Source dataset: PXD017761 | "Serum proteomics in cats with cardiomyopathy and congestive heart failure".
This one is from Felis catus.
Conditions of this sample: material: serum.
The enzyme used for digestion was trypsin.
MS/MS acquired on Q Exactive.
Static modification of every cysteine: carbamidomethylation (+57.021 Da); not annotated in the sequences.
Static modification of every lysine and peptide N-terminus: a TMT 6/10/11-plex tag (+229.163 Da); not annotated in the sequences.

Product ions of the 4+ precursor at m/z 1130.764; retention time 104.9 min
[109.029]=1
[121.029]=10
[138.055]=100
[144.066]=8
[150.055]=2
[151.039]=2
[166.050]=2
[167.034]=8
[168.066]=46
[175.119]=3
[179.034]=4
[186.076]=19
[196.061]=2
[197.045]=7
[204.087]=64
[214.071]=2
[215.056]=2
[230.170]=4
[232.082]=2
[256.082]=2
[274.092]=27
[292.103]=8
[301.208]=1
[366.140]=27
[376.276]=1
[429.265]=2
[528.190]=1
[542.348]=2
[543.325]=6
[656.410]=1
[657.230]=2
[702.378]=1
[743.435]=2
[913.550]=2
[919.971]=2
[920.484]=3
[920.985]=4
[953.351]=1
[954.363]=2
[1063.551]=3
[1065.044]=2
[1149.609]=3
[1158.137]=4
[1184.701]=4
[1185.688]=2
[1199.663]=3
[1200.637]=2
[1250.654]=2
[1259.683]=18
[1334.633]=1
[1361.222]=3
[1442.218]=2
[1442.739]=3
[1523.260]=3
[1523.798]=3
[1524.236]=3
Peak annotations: 175.119 y1+ +R, 543.325 y5+, 656.410 y6+ +L, 743.435 y7+ +S, 913.550 y9+ +GL, 1184.701 y12+ +TGL, 301.208 b1+ +A, 429.265 b3+ +GA, 542.348 b4+ +L, 702.378 b5+ +C, 1442.739 b13-NH3+, 138.055 ox HexNAc fragment, 144.066 ox HexNAc fragment, 168.066 ox HexNAc-2H2O, 186.076 ox HexNAc-H2O, 204.087 ox HexNAc, 274.092 ox NeuAc-H2O, 292.103 ox NeuAc, 366.140 ox HexHexNAc, 528.190 ox Hex2HexNAc, 657.230 ox HexHexNAcNeuAc, 1158.137 Y0++, 1259.683 Y1++, 1361.222 Y2++, 1442.218 Y3++, 1523.260 Y4++, 230.170 tag ion
Top hit: AGALCLSN[+2204.7724]DTGLGLSLPASLR (probable)
Modified residues: an N-glycan of composition HexNAc4Hex5NeuAc2 on N8; Intensity explained: 81%; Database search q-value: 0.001; Protein: Alpha-2-macroglobulin (A2M, A0ABI7YCN6)